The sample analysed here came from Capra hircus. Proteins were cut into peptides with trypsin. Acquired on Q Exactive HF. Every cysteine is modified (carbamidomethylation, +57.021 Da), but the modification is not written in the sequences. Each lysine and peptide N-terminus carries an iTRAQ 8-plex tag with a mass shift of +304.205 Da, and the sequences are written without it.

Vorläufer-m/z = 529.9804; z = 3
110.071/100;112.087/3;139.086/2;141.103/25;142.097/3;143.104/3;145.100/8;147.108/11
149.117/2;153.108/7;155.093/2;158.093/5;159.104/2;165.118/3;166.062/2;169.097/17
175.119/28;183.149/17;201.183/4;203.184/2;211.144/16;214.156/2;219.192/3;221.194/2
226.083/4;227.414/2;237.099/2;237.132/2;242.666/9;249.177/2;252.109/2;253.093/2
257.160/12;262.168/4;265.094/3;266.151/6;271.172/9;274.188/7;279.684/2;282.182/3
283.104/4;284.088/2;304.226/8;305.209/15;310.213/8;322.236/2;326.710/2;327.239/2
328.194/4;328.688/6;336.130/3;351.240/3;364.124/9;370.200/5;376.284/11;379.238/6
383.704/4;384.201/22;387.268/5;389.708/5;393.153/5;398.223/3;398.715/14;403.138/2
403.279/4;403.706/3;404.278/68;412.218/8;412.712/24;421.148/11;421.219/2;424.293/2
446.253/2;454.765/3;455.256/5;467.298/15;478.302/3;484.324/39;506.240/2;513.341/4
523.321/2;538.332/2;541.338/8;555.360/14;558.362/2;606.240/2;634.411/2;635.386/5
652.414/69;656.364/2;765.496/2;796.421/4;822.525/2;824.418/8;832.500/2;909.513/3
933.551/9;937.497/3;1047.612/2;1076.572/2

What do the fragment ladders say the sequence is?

Neutral precursor mass: 1586.919 Da, from m/z 529.9804 at charge 3+.

y series (read from the C-terminus; start 19.018, water plus a proton):
y1 175.119: +156.101 = R
y2 274.188: +99.069 = V
y3 387.268: +113.080 = L/I
y4 484.324: +97.056 = P
y5 555.360: +71.036 = A
y6 652.414: +97.054 = P
y7 765.496: +113.082 = L/I
y8 822.525: +57.029 = G
y9 933.551: +111.026 = E(-18.01)
From the last y ion to the intact peptide (MH+): 654.38 = an unresolved gap

Here is the b series, read from the N-terminus and starting from a proton (1.007):
b1 404.278: +403.271 = V with the terminal +304.21
b2 541.338: +137.060 = H

The complement of y 933.551 lies 114.04 from b 541.338: N

The match is the peptide VHNE(-18.01)GLPAPIVR. Its calculated mass is 1586.920 Da. The masses do not tell L from I, so that choice is not read from the ladders.

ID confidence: fairly high, 90%
Fragment matches:
* 110.071 = immonium H
* 112.087 = immonium R-NH3
* 141.103 = internal PA-CO
* 158.093 = y1-NH3
* 169.097 = internal PA
* 175.119 = y1
* 183.149 = internal LP-CO
* 211.144 = internal LP
* 226.083 = internal NE(-18.01)
* 242.666 = y4(2+)
* 252.109 = internal HN
* 257.160 = y2-NH3
* 262.168 = b2-H2O(2+)
* 265.094 = internal NE(-18.01)G-H2O
* 266.151 = internal PAP
* 271.172 = b2(2+)
* 274.188 = y2
* 282.182 = internal LPA
* 283.104 = internal NE(-18.01)G
* 305.209 = intact tag
* 310.213 = internal PIV
* 326.710 = y6(2+)
* 328.194 = b3(2+)
* 376.284 = a1
* 383.704 = b4(2+)
* 387.268 = y3
* 403.706 = b5-NH3(2+)
* 404.278 = b1
* 412.218 = b5(2+)
* 467.298 = y4-NH3
* 478.302 = internal PAPIV
* 484.324 = y4
* 513.341 = a2
* 523.321 = b2-H2O
* 538.332 = y5-NH3
* 541.338 = b2
* 555.360 = y5
* 635.386 = y6-NH3
* 652.414 = y6
* 765.496 = y7
* 822.525 = y8
* 933.551 = y9